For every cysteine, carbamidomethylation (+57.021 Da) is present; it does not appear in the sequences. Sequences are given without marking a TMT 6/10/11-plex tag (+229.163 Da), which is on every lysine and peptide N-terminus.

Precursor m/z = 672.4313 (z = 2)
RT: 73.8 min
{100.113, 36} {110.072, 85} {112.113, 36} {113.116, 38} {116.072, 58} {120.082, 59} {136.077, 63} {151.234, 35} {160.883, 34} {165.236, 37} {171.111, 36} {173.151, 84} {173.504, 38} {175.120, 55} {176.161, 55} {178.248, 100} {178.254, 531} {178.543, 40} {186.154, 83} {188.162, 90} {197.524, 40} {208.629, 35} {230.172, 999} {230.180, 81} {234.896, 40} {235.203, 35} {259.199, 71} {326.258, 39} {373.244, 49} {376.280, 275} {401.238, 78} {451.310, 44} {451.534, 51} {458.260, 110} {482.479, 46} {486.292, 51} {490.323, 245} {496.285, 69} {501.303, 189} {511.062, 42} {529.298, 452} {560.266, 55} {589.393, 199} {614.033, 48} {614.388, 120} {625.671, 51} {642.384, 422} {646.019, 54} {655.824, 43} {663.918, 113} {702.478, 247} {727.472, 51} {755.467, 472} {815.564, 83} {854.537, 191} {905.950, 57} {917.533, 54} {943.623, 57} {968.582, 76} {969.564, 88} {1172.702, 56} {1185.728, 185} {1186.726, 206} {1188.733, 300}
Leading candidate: GNGAILVNK (99%)
Elemental formula: C54[13C]8H108N14[15N]2O16 | Theoretical neutral mass: 1342.8338 Da | Share of listed intensity explained: 57% | Bond coverage: 7 of 8 | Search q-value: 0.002 | Protein's organism: Desulfitobacterium hafniense | Measured neutral mass: 1342.848 Da
Marked peaks: 230.172 = tag ion; 259.199 = a_1; 373.244 = a_2; 376.280 = y_1; 401.238 = b_2; 458.260 = b_3; 490.323 = y_2; 501.303 = a_4; 529.298 = b_4; 589.393 = y_3; 614.388 = a_5; 642.384 = b_5; 663.918 = p-NH3²⁺; 702.478 = y_4; 727.472 = a_6; 755.467 = b_6; 815.564 = y_5; 854.537 = b_7; 943.623 = y_7; 968.582 = b_8

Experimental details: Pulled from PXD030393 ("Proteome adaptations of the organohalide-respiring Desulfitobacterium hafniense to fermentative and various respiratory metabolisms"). The sample material stems from Desulfitobacterium hafniense DCB-2. The sample: strain: DCB-2; material: cells; extract: OFF-Gel peptide fraction; fraction: 11. Enzyme: trypsin. Setup: Orbitrap Fusion Lumos, HCD.